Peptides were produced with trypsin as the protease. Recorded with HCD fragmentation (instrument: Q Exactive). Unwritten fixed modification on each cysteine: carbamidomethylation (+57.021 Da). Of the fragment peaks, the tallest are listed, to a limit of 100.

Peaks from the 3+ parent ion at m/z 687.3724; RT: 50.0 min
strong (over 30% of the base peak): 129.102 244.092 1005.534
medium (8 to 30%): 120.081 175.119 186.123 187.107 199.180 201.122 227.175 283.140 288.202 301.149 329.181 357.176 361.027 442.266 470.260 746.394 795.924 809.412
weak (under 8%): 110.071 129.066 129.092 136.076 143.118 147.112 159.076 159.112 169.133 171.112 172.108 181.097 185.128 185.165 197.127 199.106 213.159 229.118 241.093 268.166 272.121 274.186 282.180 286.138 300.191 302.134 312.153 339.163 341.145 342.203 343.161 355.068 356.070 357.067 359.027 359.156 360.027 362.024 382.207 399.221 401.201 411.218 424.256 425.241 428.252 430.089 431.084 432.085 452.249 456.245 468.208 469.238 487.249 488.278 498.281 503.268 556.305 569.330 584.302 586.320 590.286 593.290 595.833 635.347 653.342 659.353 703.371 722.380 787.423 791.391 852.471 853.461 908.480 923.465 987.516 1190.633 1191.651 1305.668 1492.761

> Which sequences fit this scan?
AGDILVSVDGKPVSSFAELR
Reliability: 0.99

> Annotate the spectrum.
y9 1005.534
b3 244.092
b4 357.176
a4 329.181
y7 809.412
internal GK 186.123
y14++ 746.394
y2 288.202
y15++ 795.924
internal DGK 301.149
internal DI-CO 201.122
imm(F) 120.081
a5 442.266
internal VS 187.107
b5 470.260
internal IL 227.175
internal IL-CO 199.180
y1 175.119
y16++ 852.471
internal LV-CO 185.165
internal GDI 286.138
internal VS-CO 159.112
y12 1305.668
y9++ 503.268
internal LV 213.159
internal PV-CO 169.133
internal SVDG 359.156
y8 908.480
internal SVD 302.134
b2 129.066
internal DI 229.118
y12++ 653.342
y6 722.380
y5 635.347
internal LVS 300.191
y11++ 595.833
internal LVS-H2O 282.180
y9-H2O 987.516
b6 569.330
internal PV 197.127
internal DIL 342.203
internal VSVD 401.201
b5-H2O 452.249
internal VDG 272.121
y4 488.278
b4-H2O 339.163
internal GDIL 399.221

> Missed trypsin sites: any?
It has none.

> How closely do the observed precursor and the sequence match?
Theoretical m/z 687.3723; mass error +0.2 ppm.

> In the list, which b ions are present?
b2, b3, b4, b5 and b6.

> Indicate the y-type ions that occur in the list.
y1, y2, y4, y5, y6, y7, y8, y9, y11, y12, y14, y15 and y16.